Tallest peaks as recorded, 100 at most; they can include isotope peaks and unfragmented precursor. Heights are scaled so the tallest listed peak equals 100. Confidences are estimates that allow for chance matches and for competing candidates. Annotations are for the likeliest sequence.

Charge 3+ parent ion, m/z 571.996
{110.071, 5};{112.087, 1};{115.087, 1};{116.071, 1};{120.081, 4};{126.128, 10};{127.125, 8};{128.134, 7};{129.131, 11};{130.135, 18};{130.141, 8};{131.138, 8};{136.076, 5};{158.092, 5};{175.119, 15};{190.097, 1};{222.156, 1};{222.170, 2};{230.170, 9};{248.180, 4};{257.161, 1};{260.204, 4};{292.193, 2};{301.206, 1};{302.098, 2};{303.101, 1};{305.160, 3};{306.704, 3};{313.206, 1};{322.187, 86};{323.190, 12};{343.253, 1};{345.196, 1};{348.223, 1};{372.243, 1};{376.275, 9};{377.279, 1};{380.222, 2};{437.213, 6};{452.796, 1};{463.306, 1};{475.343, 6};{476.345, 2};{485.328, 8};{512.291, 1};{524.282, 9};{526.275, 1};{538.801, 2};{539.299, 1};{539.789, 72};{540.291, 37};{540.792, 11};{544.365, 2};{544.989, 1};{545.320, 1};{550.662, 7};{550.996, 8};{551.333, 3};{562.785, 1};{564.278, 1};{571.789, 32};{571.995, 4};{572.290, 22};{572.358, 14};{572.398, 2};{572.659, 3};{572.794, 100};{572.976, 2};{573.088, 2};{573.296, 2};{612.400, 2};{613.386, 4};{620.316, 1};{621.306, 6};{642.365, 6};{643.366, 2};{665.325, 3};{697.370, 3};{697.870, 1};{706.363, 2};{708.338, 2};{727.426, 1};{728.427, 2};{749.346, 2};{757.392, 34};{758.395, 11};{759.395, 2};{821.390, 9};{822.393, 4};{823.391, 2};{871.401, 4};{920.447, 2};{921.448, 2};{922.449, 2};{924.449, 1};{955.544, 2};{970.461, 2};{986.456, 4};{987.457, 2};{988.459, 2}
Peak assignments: imm(H) = 110.071, reporter ion = 126.128, reporter ion = 127.125, reporter ion = 128.134, reporter ion = 129.131, reporter ion = 130.135, reporter ion = 130.141, reporter ion = 131.138, cleaved tag = 230.170, y_3++ = 306.704, b_1 = 343.253, y_4-CH4SO++ = 348.223, y_1 = 376.275, y_1 13C = 377.279, y_4++ = 380.222, y_2 = 475.343, y_2 13C = 476.345, b_3 = 485.328, prec-CH4SO+++ = 550.662, prec-CH4SO+++ 13C = 550.996, prec-CH4SO+++ 13C2 = 551.333, prec+++ = 571.995, y_3 = 612.400, b_4 = 613.386, b_9++ = 620.316, b_7 = 955.544
Proposed sequence: (tmt)-IAAQINDM(ox)HVK(tmt)
Confidence: 90%
Modified residues: a TMT 6/10/11-plex tag on the N-terminus, oxidation on M8 and a TMT 6/10/11-plex tag on K11
Chemical formula: C69[13C]8H130N18[15N]2O21S
Bond coverage: 7 of 10
Observed mass: 1712.966 Da

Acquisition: The sample was prepared from Oceanidesulfovibrio marinus. The protease used was trypsin. Fragmentation: HCD; instrument: Q Exactive Plus.